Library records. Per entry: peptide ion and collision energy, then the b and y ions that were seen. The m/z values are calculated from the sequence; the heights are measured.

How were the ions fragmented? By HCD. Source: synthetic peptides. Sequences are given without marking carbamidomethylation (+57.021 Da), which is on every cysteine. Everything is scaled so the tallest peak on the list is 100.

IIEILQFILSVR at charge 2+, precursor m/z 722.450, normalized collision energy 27
175.1190=89 <y1>
227.1754=73 <b2>
274.1874=18 <y2>
356.2180=89 <b3>
361.2194=26 <y3>
469.3021=53 <b4>
474.3035=30 <y4>
582.3861=6 <b5>
587.3875=17 <y5>
734.4559=52 <y6>
857.5131=22 <b7>
862.5145=88 <y7>
970.5972=13 <b8>
975.5986=100 <y8>
1088.6826=39 <y9>
1217.7252=71 <y10>

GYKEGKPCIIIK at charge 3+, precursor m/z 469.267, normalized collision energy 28
147.1128=49 <y1>
221.0921=13 <b2>
260.1969=20 <y2>
332.1767=2 <b6(2+)>
349.1870=5 <b3>
372.2278=37 <y6(2+)>
373.2809=6 <y3>
380.7030=2 <b7(2+)>
436.2753=5 <y7(2+)>
460.7184=6 <b8(2+)>
464.7860=18 <y8(2+)>
478.2296=16 <b4>
486.3650=7 <y4>
517.2604=25 <b9(2+)>
529.3074=54 <y9(2+)>
535.2511=8 <b5>
573.8024=33 <b10(2+)>
593.3549=100 <y10(2+)>
630.3445=9 <b11(2+)>
646.3956=9 <y5>
663.3461=11 <b6>
674.8865=2 <y11(2+)>
743.4484=66 <y6>
871.5434=1 <y7>
920.4294=2 <b8>
928.5648=9 <y8>
1033.5135=7 <b9>
1057.6074=6 <y9>
1146.5975=9 <b10>

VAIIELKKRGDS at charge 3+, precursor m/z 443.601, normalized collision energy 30
171.1128=17 <b2>
284.1969=1 <b3>
345.6983=1 <y6(2+)>
402.2403=9 <y7(2+)>
434.1994=3 <y4>
466.7616=14 <y8(2+)>
523.3036=48 <y9(2+)>
562.2944=11 <y5>
579.8457=78 <y10(2+)>
615.3643=100 <y11(2+)>
690.3893=9 <y6>
803.4734=9 <y7>
932.5160=12 <y8>
1045.6000=4 <y9>

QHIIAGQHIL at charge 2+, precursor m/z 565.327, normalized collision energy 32
132.1019=19 <y1>
245.1860=26 <y2>
266.1248=45 <b2>
379.2088=64 <b3>
382.2449=45 <y3>
443.2381=34 <b8(2+)>
492.2929=19 <b4>
499.7802=32 <b9(2+)>
501.2982=13 <y9(2+)>
567.3250=25 <y5>
620.3515=100 <b6>
638.3621=45 <y6>
748.4100=42 <b7>
751.4461=58 <y7>
864.5302=53 <y8>
885.4689=26 <b8>
998.5530=8 <b9>
1001.5891=6 <y9>

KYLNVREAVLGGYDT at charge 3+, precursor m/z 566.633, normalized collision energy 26
120.0655=64 <y1>
235.0925=38 <y2>
292.1656=4 <b2>
398.1558=2 <y3>
405.2496=2 <b3>
487.7745=10 <b8(2+)>
512.1987=2 <y5>
537.3087=32 <b9(2+)>
593.8508=36 <b10(2+)>
618.3610=1 <b5>
622.3615=21 <b11(2+)>
625.2828=2 <y6>
650.8723=82 <b12(2+)>
732.4039=53 <b13(2+)>
789.9174=100 <b14(2+)>
974.5418=2 <b8>
1073.6102=5 <b9>
1186.6942=2 <b10>
1300.7372=3 <b12>

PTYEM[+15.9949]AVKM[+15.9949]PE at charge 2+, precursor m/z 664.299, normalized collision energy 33
199.1077=29 <b2>
245.1132=100 <y2>
362.1711=6 <b3>
392.1486=13 <y3>
491.2137=12 <b4>
520.2436=18 <y4>
638.2490=6 <b5>
690.3491=6 <y6>
709.2861=11 <b6>
808.3546=19 <b7>
837.3845=10 <y7>
966.4271=7 <y8>
1129.4904=7 <y9>

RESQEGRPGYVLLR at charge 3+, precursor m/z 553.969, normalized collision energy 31
175.1190=37 <y1>
286.1510=4 <b2>
373.1830=3 <b3>
401.2871=4 <y3>
409.2502=17 <y7(2+)>
422.2070=65 <b7(2+)>
500.3555=7 <y4>
501.2416=9 <b4>
515.8115=100 <y9(2+)>
580.7758=6 <b10(2+)>
630.2842=51 <b5>
663.4188=3 <y5>
686.8521=49 <b12(2+)>
687.8781=23 <y12(2+)>
720.4403=9 <y6>
743.3940=40 <b13(2+)>
752.3994=21 <y13(2+)>
817.4930=65 <y7>